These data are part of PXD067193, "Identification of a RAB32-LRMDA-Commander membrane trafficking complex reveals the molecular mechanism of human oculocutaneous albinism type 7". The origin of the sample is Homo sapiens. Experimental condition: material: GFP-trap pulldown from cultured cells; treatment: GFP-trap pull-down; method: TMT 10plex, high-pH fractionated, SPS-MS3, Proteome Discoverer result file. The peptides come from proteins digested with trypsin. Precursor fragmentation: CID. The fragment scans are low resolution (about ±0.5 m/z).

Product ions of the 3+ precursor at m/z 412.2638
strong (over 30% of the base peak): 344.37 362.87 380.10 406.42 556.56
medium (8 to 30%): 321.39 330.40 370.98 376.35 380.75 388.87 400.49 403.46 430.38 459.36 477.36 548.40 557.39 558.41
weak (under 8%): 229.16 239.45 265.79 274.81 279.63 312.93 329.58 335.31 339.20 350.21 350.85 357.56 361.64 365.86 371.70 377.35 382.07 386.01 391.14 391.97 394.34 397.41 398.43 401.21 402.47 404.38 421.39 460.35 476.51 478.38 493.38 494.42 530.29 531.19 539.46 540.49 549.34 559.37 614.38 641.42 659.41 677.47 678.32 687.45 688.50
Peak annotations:
* 376.35 = y1 +K(tmt)
* 477.36 = y2 +T
* 548.40 = y3 +A
* 677.47 = y4 +E
* 339.20 = y4^2
* 388.87 = y5^2 +V
* 459.36 = b2 +TK(tmt)
* 687.45 = b4 +VE
* 344.37 = b4^2
* 380.10 = b5^2 +A
* 430.38 = b6^2 +T
* 330.40 = y4-H2O^2
* 370.98 = b5-H2O^2
* 406.42 = parent-H2O^3
* 377.35 = y1 iso1
* 478.38 = y2 iso1
* 549.34 = y3 iso1
* 678.32 = y4 iso1
* 688.50 = b4 iso1
Peptide call: TK(tmt)VEATK(tmt) (confidence 95%)
Elemental formula: C49[13C]8H101N11[15N]2O16
Precursor error: -0.2 ppm
Explained intensity: 53%
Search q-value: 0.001
Species: Homo sapiens